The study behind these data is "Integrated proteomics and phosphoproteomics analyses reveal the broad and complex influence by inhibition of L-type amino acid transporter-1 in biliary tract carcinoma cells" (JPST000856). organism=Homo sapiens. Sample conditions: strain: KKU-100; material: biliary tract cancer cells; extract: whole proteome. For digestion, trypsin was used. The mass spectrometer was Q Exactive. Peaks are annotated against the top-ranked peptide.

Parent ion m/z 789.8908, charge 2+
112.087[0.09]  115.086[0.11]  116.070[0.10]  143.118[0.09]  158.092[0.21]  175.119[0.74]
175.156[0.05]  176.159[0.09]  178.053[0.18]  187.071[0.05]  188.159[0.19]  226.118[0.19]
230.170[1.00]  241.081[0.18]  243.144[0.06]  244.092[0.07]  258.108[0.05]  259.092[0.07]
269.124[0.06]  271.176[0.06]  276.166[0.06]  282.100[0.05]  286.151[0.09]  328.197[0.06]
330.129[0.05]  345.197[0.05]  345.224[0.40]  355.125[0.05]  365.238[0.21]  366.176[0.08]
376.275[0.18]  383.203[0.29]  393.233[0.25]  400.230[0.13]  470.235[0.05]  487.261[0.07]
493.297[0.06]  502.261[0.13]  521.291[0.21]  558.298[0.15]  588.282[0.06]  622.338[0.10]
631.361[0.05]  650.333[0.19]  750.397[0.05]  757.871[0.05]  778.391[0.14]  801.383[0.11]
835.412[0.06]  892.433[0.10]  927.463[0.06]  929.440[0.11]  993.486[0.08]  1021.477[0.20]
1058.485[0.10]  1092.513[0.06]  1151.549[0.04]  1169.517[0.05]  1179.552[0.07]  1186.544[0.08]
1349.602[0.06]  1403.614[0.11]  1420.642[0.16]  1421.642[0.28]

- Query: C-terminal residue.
  R = arginine.

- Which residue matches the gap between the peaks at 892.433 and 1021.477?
  The separation is 129.044, consistent with glutamate (E) at residue mass 129.043.

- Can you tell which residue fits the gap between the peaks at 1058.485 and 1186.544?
  The step is 128.059; glutamine (Q) has residue mass 128.059 and matches it.

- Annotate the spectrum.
  175.119 y1, 400.230 y3, 487.261 y4, 558.298 y5, 801.383 y8, 929.440 y9, 1058.485 y10, 1186.544 y11, 393.233 b1, 521.291 b2, 650.333 b3, 778.391 b4, 835.412 b5, 892.433 b6, 1021.477 b7, 1092.513 b8, 1179.552 b9, 158.092 y1-NH3, 286.151 y2-NH3, 383.203 y3-NH3, 470.235 y4-NH3, 1169.517 y11-NH3, 365.238 a1, 493.297 a2, 622.338 a3, 750.397 a4, 993.486 a7, 1151.549 a9, 187.071 int. GE, 226.118 int. PQ, 244.092 int. GGE, 258.108 int. QE, 112.087 R-NH3 immonium, 230.170 cleaved tag

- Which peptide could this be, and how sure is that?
    [+229.1629]-YQEQGGEASPQR 99%

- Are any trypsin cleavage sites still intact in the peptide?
  No missed cleavages.

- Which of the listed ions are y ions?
  y1, y3, y4, y5, y8, y9, y10 and y11.

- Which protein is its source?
  Drebrin-like protein (DBNL, Q9UJU6), residues 224 to 235.